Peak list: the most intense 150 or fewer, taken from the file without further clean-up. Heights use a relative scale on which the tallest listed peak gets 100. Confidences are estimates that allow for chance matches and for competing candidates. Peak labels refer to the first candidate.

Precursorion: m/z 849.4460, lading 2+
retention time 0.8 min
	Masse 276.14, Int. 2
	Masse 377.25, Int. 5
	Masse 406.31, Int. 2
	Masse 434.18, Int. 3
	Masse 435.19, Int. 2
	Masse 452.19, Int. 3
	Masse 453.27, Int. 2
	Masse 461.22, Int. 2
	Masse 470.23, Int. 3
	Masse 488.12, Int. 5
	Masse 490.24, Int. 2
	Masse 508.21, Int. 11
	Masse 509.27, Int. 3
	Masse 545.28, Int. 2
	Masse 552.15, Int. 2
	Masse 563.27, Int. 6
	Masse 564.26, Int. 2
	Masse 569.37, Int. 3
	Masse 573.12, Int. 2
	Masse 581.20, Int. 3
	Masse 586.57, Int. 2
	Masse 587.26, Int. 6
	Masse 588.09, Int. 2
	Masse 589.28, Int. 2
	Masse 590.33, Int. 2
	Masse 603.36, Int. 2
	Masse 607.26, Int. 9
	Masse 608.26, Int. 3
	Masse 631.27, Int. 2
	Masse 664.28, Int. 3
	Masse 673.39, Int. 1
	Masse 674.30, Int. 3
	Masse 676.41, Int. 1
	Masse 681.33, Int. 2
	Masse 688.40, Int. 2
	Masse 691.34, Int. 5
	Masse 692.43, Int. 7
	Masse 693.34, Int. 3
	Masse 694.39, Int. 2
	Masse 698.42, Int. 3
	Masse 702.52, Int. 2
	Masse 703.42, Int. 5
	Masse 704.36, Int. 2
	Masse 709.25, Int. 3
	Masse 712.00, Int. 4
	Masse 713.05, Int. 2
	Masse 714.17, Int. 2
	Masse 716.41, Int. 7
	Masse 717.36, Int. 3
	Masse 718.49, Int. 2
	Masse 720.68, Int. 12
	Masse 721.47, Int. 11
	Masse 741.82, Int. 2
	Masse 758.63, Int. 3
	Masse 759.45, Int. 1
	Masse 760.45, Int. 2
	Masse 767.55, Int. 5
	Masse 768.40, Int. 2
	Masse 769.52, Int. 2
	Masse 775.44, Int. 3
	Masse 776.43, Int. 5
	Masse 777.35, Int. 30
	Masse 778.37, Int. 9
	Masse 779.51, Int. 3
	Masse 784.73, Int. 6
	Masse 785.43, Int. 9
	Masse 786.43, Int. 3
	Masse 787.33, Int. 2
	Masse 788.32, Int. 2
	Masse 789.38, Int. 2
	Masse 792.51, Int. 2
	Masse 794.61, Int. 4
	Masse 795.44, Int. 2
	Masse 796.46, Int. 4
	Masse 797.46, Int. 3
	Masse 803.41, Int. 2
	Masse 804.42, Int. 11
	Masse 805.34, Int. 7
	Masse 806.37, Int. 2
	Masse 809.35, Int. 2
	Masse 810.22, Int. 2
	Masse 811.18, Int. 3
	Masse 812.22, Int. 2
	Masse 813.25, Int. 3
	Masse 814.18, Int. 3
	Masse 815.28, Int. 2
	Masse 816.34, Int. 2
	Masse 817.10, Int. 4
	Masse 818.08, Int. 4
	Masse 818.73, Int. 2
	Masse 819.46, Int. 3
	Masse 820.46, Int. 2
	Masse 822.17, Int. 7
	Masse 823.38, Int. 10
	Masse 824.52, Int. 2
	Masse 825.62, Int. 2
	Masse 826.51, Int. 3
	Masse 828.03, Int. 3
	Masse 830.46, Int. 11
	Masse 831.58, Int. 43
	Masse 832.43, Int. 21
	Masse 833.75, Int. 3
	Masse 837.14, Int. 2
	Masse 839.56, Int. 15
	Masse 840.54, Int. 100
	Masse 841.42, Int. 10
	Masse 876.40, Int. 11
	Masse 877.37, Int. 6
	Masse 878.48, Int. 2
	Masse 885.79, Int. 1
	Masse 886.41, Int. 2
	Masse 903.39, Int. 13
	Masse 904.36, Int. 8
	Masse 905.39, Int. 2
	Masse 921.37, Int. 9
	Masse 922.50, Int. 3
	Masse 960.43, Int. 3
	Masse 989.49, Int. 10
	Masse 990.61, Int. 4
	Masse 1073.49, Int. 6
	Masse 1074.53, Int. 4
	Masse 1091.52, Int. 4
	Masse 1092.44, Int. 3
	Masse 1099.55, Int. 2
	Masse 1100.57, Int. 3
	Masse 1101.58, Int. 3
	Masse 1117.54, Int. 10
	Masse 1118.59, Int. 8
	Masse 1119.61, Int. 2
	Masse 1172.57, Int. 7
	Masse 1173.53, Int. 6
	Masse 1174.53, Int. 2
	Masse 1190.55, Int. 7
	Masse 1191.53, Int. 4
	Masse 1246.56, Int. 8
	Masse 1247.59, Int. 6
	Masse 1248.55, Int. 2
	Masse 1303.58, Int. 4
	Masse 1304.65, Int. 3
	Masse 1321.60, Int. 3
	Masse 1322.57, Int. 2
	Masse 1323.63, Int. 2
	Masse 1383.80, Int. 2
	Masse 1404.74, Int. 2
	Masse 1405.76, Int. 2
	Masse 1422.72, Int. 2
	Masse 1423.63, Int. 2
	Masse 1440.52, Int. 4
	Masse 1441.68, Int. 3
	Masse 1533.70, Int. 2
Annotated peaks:
ion	m/z
p-H2O(2+)	840.54
y7	777.35
b8-H2O	903.39
y13(2+)	720.68
y4	508.21
b7-H2O	804.42
y8	876.40
y9	989.49
y10	1117.54
y7 M+1	778.37
b8	921.37
y5	607.26
y11	1246.56
y10 M+1	1118.59
b11-H2O	1172.57
b11	1190.55
y8 M+1	877.37
b5-H2O	563.27
y11 M+1	1247.59
b10-H2O	1073.49
y3	377.25
b6-H2O	691.34
y9 M+1	990.61
b11 M+1	1191.53
b10	1091.52
b12-H2O	1303.58
b5	581.20
y5 M+1	608.26
b4	452.19
b4-H2O	434.18
b12	1321.60
y4 M+1	509.27
b8 M+1	922.50
y10-NH3	1100.57
b6	709.25
b10 M+1	1092.44
b9-H2O	960.43
y10-NH3 M+1	1101.58
b12 M+1	1322.57
Top hit: EKGHEQLVGLVMTEK - 99%
Formula: C73H124N20O24S
Theoretical neutral mass: 1696.8818 Da
Precursor error: -2.6 ppm
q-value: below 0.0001
Neutral mass: 1696.877 Da
Order not shown by the fragments: E1-K2, G3-H4, G9-L10, T13-K15

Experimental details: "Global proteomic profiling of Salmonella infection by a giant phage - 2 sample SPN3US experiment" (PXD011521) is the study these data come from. For digestion, trypsin was used. Measurements were performed with LTQ Orbitrap Velos as the instrument. MS2 resolution: low (0.5 m/z tolerance).